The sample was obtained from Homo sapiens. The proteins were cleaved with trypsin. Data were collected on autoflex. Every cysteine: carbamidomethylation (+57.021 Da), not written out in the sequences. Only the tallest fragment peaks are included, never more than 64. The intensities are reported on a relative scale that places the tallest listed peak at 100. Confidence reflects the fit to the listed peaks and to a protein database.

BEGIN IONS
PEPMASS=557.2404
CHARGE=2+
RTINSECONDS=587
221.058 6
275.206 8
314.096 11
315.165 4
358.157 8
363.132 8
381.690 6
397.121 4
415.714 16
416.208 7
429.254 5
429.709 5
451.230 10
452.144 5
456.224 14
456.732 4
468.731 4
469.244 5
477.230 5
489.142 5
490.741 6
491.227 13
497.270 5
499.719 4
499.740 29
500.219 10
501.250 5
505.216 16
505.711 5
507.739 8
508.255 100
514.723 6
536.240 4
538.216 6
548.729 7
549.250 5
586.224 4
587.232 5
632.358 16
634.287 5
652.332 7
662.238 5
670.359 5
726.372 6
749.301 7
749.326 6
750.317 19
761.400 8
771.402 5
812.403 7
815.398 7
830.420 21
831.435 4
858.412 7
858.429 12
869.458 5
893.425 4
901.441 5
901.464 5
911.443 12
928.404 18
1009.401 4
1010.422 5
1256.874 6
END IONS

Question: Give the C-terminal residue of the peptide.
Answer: Lysine (K)

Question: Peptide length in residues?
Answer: 9 residues in total.

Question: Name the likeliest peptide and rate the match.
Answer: NAS[+79.9663]EDEIKK 0.99

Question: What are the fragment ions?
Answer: 275.206 is y2 | 632.358 is y5 | 761.400 is y6 | 928.404 is y7 | 500.219 is y8^2 | 830.420 is y7-H3PO4 | 415.714 is y7-H3PO4^2 | 901.464 is y8-H3PO4 | 451.230 is y8-H3PO4^2 | 508.255 is prec-H3PO4^2 | 548.729 is prec-NH3^2 | 358.157 is internal-DEI

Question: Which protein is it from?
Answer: DnaJ homolog subfamily C member 7 (DNAJC7, Q99615), residues 391 to 399.

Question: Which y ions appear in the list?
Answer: y2, y5, y6, y7 and y8.

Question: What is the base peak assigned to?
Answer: The peak at m/z 508.255 is assigned to prec-H3PO4^2, which represents the whole peptide after loss of phosphoric acid.

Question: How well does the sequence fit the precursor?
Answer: Calculation gives m/z 557.2448, hence an error of -7.9 ppm.